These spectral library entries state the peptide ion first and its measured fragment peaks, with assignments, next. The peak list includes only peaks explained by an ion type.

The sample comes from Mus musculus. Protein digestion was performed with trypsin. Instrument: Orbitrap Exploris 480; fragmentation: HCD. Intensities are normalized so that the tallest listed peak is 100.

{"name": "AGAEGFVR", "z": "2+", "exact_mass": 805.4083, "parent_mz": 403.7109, "mz_values": [101.071,102.055,120.080,129.065,175.119,200.103,274.191,421.258,478.277,607.318,678.351,735.375], "intensity_values": [20.4,42.3,100.0,59.2,63.0,17.1,17.4,11.5,62.8,45.6,17.0,25.8], "label": ["a2","immonium E","immonium F","b2","y1","b3","y2","y3","y4","y5","y6","y7"]}
Probability: 99%

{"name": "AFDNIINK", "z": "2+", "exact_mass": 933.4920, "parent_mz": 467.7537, "mz_values": [120.081,129.102,130.086,147.113,191.118,219.114,230.078,261.157,343.161,374.241,601.371,716.395], "intensity_values": [100.0,97.7,25.1,49.8,69.3,14.9,18.4,32.7,14.5,22.6,21.9,44.0], "label": ["immonium F","y1-H2O","y1-NH3","y1","a2","b2","internal DN","y2","internal DNI","y3","y5","y6"]}
Probability: 99%

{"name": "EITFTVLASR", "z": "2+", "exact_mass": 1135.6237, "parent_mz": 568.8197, "mz_values": [120.081,175.119,201.124,215.139,326.174,333.188,446.274,545.340,646.388,793.461,894.503], "intensity_values": [100.0,11.6,12.9,43.1,6.8,10.2,14.7,17.7,44.4,21.1,41.0], "label": ["immonium F","y1","internal TV","a2","b3-H2O","y3","y4","y5","y6","y7","y8"]}
Probability: 99%

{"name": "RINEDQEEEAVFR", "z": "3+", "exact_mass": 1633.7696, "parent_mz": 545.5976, "mz_values": [175.120,270.191,322.186,384.240,421.255,492.295,513.277,621.335,628.302,750.381,756.362,885.413], "intensity_values": [56.2,21.0,54.2,23.6,44.4,71.7,37.7,100.0,94.4,56.1,43.9,39.5], "label": ["y1","b2","y2","b3","y3","y4","b4","y5","b5","y6","b6","b7"]}
Probability: 99%

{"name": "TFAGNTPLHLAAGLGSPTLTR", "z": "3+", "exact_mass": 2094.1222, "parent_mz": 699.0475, "mz_values": [175.118,187.145,191.118,200.105,215.140,219.113,221.129,249.124,731.406,752.438,752.943,888.491,901.516,924.018,924.515,972.551,1043.578,1156.673,1293.724], "intensity_values": [8.3,10.4,17.0,6.4,8.8,10.1,100.0,22.9,22.9,7.5,9.3,11.2,20.7,27.6,35.9,23.7,34.6,17.9,8.3], "label": ["y1","internal TL-CO","internal FA-CO","internal AAG","internal TL","internal FA","a2","b2","y7","y15(2+)","y15(2+) isotope","y18(2+)","y9","y19(2+)","y19(2+) isotope","y10","y11","y12","y13"]}
Probability: 99%